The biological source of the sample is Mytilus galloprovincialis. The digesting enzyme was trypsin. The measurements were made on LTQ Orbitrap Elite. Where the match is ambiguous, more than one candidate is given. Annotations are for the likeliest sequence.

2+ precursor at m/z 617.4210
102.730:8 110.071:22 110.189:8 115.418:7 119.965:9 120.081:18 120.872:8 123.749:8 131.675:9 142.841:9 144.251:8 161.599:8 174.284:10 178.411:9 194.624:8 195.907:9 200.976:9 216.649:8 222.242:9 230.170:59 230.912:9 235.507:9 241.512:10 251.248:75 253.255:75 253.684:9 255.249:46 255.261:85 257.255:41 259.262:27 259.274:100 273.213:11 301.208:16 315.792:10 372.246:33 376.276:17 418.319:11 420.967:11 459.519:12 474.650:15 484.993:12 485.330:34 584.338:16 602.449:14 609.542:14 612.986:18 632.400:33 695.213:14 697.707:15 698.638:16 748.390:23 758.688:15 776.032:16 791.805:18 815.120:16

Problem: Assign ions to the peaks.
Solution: {"y1 +K(+229.16)": 376.276, "y3 +LI": 602.449, "b1 +(+229.16)-A": 301.208, "b2 +A": 372.246, "b3 +L": 485.330, "b4 +F": 632.400, "a1": 273.213, "imm. F": 120.081, "whole tag": 230.170}

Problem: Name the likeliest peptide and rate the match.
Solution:
#1 (+229.16)-AALFLIK(+229.16) 85%

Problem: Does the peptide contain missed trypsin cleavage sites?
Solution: The peptide contains none.

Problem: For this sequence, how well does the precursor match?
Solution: Compared with the calculated m/z (617.4204), the error amounts to +1.0 ppm.

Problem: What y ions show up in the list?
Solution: y1 and y3.

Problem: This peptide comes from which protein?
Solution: Cysteine synthase 1 (MGAL_10B017601, A0A8B6CM37), residues 68 to 74; it is shared, with other genes numbering 1.